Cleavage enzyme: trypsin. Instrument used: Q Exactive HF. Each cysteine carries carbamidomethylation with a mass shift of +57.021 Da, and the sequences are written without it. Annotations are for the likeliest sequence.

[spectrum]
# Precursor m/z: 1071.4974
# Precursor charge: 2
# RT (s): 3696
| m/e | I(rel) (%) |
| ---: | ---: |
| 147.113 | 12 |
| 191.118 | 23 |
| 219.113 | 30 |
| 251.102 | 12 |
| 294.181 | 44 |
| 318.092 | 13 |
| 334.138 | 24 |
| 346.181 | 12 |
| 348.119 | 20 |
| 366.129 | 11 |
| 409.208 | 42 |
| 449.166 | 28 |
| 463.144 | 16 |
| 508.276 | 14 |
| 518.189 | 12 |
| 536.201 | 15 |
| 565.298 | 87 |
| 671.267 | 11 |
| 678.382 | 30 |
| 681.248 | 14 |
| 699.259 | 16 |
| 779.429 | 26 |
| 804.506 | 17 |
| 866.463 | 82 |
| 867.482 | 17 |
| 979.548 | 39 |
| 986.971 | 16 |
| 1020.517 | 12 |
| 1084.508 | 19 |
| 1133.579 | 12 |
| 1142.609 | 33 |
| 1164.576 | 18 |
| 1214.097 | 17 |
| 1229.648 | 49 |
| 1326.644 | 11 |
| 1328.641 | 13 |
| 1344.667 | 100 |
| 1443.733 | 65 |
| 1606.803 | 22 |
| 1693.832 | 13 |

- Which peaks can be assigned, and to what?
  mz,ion
147.113,y1 +K
294.181,y2 +F
409.208,y3 +D
508.276,y4 +V
565.298,y5 +G
678.382,y6 +I
779.429,y7 +T
866.463,y8 +S
979.548,y9 +I
1142.609,y10 +Y
1229.648,y11 +S
1344.667,y12 +D
1443.733,y13 +V
1606.803,y14 +Y
1693.832,y15 +S
219.113,b2 +FA
334.138,b3 +D
449.166,b4 +D
536.201,b5 +S
699.259,b6 +Y
518.189,b5-H2O
681.248,b6-H2O
191.118,a2
671.267,a6
251.102,SY internal
318.092,DDS internal
348.119,DSY-H2O internal
366.129,DSY internal

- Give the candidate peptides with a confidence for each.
  FADDSYVDSYISTIGVDFK
How sure: high, 99%
Runners-up: n/a